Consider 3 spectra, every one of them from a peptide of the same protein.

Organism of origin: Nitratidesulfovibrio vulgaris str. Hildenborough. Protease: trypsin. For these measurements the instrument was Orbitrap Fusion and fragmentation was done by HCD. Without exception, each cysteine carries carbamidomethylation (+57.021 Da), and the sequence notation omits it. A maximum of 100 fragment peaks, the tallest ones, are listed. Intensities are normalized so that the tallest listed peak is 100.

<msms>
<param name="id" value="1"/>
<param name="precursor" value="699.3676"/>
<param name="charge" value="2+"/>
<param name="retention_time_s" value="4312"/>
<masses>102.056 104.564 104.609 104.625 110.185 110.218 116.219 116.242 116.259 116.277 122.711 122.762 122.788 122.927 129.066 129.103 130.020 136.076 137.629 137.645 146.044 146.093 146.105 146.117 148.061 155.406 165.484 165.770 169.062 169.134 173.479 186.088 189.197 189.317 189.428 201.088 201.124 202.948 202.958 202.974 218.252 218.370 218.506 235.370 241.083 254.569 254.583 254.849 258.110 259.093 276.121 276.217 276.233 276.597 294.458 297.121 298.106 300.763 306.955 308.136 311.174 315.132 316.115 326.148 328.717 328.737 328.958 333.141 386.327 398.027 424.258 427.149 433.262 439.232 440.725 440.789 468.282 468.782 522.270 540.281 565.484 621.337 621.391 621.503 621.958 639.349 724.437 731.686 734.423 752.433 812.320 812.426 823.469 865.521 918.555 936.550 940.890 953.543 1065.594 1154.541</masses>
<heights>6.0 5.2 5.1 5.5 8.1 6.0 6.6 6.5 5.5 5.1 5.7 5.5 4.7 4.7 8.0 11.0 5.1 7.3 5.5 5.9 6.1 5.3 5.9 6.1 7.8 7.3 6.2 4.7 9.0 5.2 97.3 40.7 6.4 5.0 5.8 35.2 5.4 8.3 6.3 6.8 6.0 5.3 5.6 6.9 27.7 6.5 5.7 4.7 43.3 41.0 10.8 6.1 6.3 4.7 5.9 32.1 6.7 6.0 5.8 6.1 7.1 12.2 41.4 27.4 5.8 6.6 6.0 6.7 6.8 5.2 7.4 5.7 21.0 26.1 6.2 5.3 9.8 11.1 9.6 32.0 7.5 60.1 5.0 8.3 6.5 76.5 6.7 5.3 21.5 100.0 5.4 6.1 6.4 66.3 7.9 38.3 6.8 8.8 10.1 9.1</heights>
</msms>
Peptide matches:
#1 TSHITVILAEGQE | 99%
Labelled peaks:
  752.433 b7
  639.349 b6
  865.521 b8
  621.337 b6-H2O
  258.110 y2-H2O
  316.115 y3-NH3
  259.093 y2-NH3
  186.088 internal-GQ
  936.550 b9
  201.088 internal-AE
  540.281 b5
  326.148 b3
  439.232 b4
  734.423 b7-H2O
  433.262 b8²⁺
  315.132 y3-H2O
  468.782 b9²⁺
  276.121 y2
  1065.594 b10
  522.270 b5-H2O
  148.061 y1
  424.258 b8-H2O²⁺
  311.174 b6-H2O²⁺
  724.437 a7
  333.141 y3
  308.136 b3-H2O
  102.056 E immonium
  201.124 internal-TV

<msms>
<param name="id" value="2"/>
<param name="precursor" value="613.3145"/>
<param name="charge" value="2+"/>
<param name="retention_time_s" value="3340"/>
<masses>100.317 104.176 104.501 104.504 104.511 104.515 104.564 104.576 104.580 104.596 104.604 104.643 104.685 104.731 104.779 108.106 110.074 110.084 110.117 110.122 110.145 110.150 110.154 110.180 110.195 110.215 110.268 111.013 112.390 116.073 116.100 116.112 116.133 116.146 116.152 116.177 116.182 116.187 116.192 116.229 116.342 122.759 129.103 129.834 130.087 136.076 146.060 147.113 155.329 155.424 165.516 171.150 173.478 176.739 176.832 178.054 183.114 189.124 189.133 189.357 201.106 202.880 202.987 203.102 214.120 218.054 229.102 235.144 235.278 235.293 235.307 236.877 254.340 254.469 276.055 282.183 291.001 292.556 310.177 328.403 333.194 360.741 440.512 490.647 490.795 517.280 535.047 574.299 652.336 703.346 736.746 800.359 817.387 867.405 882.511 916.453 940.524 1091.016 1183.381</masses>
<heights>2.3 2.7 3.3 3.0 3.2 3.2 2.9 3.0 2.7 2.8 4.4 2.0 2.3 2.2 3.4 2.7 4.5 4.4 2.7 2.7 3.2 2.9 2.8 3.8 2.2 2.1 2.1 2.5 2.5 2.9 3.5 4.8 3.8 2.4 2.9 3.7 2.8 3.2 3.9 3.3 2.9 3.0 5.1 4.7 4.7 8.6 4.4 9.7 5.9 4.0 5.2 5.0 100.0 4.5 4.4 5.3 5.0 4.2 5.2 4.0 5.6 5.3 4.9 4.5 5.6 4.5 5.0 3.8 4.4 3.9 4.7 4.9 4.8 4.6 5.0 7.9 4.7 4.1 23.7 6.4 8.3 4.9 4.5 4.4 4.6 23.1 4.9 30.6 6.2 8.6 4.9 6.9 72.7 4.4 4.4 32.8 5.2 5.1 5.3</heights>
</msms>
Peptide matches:
#1 [Gln->pyro-Glu]-QVVVNEGPSWK | 99%
Labelled peaks:
  817.387 y7
  916.453 y8
  574.299 y5
  310.177 b3
  517.280 y4
  147.113 y1
  703.346 y6
  333.194 y2
  282.183 a3
  800.359 y7-NH3
  652.336 b6
  129.103 y1-H2O
  183.114 a2
  130.087 y1-NH3

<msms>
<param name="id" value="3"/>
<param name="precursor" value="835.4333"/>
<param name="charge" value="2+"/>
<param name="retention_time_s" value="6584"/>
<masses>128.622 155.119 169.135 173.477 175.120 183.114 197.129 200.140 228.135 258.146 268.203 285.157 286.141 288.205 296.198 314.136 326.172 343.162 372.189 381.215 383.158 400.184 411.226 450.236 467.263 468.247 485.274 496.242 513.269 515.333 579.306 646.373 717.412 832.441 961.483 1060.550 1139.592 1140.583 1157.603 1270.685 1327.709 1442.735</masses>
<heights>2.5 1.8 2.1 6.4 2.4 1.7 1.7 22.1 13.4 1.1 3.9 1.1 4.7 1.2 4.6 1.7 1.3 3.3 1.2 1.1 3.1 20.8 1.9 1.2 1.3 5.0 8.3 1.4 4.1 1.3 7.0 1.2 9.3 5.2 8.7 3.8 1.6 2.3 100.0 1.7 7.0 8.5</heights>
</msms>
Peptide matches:
#1 NIDGLPVEDAMNLLR | 99%
Labelled peaks:
  1157.603 y10
  200.140 a2
  400.184 b4
  228.135 b2
  717.412 y6
  961.483 y8
  1442.735 y13
  485.274 a5
  579.306 y10²⁺
  1327.709 y12
  832.441 y7
  286.141 internal-IDG
  513.269 b5
  1060.550 y9
  343.162 b3
  383.158 b4-NH3
  175.120 y1
  1140.583 y10-NH3
  169.135 internal-PV-CO
  1270.685 y11
  197.129 internal-PV
  1139.592 y10-H2O
  496.242 b5-NH3
  326.172 internal-PVE
  515.333 y4
  646.373 y5
  288.205 y2
  372.189 a4

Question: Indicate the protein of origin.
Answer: Large ribosomal subunit protein uL22 (rplV, Q72CH5).

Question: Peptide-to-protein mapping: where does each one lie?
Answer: NIDGLPVEDAMNLLR (23-37), QVVVNEGPSWK (73-83), TSHITVILAEGQE (100-112).

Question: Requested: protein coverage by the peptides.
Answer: 39 out of 112 residues (35%).